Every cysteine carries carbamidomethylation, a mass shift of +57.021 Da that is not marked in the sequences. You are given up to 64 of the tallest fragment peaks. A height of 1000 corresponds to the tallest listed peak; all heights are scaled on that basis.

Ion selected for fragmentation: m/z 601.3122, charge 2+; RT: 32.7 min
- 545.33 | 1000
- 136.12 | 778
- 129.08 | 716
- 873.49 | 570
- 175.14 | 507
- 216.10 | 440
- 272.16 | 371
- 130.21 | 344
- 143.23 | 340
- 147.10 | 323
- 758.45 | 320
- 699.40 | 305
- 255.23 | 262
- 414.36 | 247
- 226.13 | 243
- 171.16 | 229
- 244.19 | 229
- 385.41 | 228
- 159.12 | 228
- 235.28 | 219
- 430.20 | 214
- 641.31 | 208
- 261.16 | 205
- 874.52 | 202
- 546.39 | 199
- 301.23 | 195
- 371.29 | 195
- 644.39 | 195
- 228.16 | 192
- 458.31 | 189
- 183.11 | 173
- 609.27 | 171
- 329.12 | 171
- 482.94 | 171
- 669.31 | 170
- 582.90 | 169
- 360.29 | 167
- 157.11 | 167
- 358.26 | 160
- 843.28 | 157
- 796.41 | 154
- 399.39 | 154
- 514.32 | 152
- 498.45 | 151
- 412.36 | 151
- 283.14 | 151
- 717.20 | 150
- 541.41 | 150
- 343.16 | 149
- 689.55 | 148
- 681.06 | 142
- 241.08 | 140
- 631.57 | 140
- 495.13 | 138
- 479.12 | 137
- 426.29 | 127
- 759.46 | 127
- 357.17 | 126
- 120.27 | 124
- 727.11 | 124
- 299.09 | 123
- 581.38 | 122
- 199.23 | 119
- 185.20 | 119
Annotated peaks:
175.14: y1
272.16: y2
371.29: y3
458.31: y4
545.33: y5
644.39: y6
758.45: y7
873.49: y8
159.12: b2
216.10: b3
329.12: b4
157.11: y1-H2O
426.29: b5-H2O
301.23: a4
546.39: y5 13C
759.46: y7 13C
874.52: y8 13C
ID: TGGIDNVSSVPR
Match probability: 0.99
Mods: none | Error: -0.0 ppm | Intensity explained: 35% | Bonds covered: 10 of 11 | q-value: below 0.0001 | Source protein: SIMPL domain-containing protein (MSMEG_6215, A0R5J6) | Precursor neutral mass: 1200.610 Da

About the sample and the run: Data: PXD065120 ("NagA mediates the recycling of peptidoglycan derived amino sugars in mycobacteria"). Sample origin: Mycolicibacterium smegmatis. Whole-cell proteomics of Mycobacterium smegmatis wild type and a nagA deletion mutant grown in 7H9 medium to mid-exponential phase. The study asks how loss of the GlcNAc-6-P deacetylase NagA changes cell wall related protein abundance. Experimental condition: material: whole cells; medium: Middlebrook 7H9; time: mid-exponential phase (OD600 0.8); genotype: wild type. Enzymatic digestion was performed using trypsin. Mass spectrometer: Orbitrap Fusion. Low-resolution MS/MS; allow 0.5 m/z on fragment masses.